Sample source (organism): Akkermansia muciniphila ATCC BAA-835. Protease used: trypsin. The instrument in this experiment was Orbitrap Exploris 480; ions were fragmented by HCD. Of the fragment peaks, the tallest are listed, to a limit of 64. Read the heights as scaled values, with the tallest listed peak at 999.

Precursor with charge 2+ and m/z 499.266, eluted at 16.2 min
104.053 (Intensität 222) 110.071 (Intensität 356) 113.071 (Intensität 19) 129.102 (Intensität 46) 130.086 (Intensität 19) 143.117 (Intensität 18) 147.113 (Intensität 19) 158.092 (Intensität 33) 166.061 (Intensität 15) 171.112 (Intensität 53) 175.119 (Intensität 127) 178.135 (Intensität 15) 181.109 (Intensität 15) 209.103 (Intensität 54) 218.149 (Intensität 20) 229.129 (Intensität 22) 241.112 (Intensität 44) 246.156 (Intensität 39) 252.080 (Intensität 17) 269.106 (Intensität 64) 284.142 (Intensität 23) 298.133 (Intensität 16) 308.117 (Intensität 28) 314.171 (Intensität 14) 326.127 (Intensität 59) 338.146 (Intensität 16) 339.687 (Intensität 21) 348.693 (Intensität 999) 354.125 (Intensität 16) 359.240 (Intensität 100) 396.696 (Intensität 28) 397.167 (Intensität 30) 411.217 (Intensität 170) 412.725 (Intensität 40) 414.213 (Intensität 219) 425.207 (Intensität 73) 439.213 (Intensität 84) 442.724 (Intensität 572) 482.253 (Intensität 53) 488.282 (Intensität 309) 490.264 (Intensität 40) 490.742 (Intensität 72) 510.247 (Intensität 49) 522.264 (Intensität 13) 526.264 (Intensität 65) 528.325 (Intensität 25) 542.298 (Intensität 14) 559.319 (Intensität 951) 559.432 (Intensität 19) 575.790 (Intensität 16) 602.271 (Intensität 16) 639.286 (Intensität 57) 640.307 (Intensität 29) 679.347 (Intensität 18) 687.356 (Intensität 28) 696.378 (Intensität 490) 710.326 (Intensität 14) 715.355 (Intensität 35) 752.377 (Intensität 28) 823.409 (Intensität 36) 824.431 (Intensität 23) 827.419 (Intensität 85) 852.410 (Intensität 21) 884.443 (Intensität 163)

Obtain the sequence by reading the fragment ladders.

Precursor record: m/z 499.266 | charge 2+ | neutral mass 996.517 Da.

y-ion ladder, read starting at the C-terminus, from H2O plus a proton (19.018):
y1 175.119: +156.101 = R
y2 246.156: +71.037 = A
y3 359.240: +113.084 = L/I
y4 488.282: +129.042 = E
y5 559.319: +71.037 = A
y6 696.378: +137.059 = H
y7 827.419: +131.041 = M
y8 884.443: +57.024 = G
Last y ion to whole peptide (MH+): 113.08 = L/I

b series, N-terminal residue first, counted from a proton (1.007):
b2 171.112: +170.105 = a gap that fits A + V, or G + L/I (order open)
b4 439.213: +268.101 = a gap that fits H + M (order open)
b5 510.247: +71.034 = A
b6 639.286: +129.039 = E
b7 752.377: +113.091 = L/I
b8 823.409: +71.032 = A
What is left from the last b ion to MH+ less water: 156.11 = R

With a calculated mass of 996.517 Da, LGMHAELAR is the matched peptide. The ladders do not distinguish L from I.

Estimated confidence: 99%
Explained peaks: 175.119 = y1; 246.156 = y2; 359.240 = y3; 488.282 = y4; 559.319 = y5; 696.378 = y6; 348.693 = y6²⁺; 827.419 = y7; 414.213 = y7²⁺; 884.443 = y8; 442.724 = y8²⁺; 171.112 = b2; 439.213 = b4; 510.247 = b5; 639.286 = b6; 752.377 = b7; 823.409 = b8; 158.092 = y1-NH3; 229.129 = y2-NH3; 542.298 = y5-NH3; 679.347 = y6-NH3; 339.687 = y6-H2O²⁺; 284.142 = b3-H2O; 143.117 = a2; 411.217 = a4; 482.253 = a5; 490.264 = parent-H2O²⁺; 181.109 = internal HA-CO; 209.103 = internal HA; 241.112 = internal MH-CO; 269.106 = internal MH; 314.171 = internal AEL; 326.127 = internal GMH; 338.146 = internal HAE; 397.167 = internal GMHA; 104.053 = imm(M); 110.071 = imm(H)